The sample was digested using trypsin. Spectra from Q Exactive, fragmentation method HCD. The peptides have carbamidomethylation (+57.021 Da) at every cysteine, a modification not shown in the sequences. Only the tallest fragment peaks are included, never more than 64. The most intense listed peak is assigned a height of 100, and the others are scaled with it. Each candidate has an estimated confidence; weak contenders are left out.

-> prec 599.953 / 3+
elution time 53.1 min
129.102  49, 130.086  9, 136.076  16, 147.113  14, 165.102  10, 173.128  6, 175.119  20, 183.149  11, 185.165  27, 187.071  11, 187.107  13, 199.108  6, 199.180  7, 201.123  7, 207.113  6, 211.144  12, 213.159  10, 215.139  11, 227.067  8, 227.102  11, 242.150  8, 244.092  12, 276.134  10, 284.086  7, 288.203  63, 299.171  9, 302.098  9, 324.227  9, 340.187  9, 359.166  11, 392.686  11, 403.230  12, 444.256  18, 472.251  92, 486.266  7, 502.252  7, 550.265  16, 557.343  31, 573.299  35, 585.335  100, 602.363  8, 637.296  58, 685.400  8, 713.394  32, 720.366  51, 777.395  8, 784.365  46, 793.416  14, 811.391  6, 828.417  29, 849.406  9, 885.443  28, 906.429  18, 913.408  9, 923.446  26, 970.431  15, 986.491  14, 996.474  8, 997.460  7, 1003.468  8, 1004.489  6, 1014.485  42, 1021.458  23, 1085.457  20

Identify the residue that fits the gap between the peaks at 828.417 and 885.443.
gap=57.026; residue=glycine (G); residue mass=57.021

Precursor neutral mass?
A neutral mass of 1796.837 Da follows from (m/z − 1.00728) × 3.

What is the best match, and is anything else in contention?
RDSLLQDGEFSM[+15.9949]DLR
Match confidence: 99%

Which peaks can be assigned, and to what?
173.128 int SL-28, 175.119 y1, 187.071 int GE, 201.123 int SL, 242.150 int LQ, 244.092 int QD, 284.086 int DGE-18, 288.203 y2, 302.098 int DGE, 359.166 b3, 392.686 y6^2, 403.230 y3, 444.256 a4, 472.251 b4, 486.266 y4-64, 550.265 y4, 557.343 a5, 573.299 y5-64, 585.335 b5, 637.296 y5, 685.400 a6, 713.394 b6, 720.366 y6-64, 784.365 y6, 811.391 b7-17, 828.417 b7, 849.406 y7-64, 885.443 b8, 906.429 y8-64, 913.408 y7, 970.431 y8, 986.491 a9, 996.474 b9-18, 997.460 b9-17, 1014.485 b9, 1021.458 y9-64, 1085.457 y9

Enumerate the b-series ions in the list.
b3, b4, b5, b6, b7, b8 and b9.

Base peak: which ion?
Assignment for m/z 585.335: b5, i.e. the first 5 residues (RDSLL), charge 1+.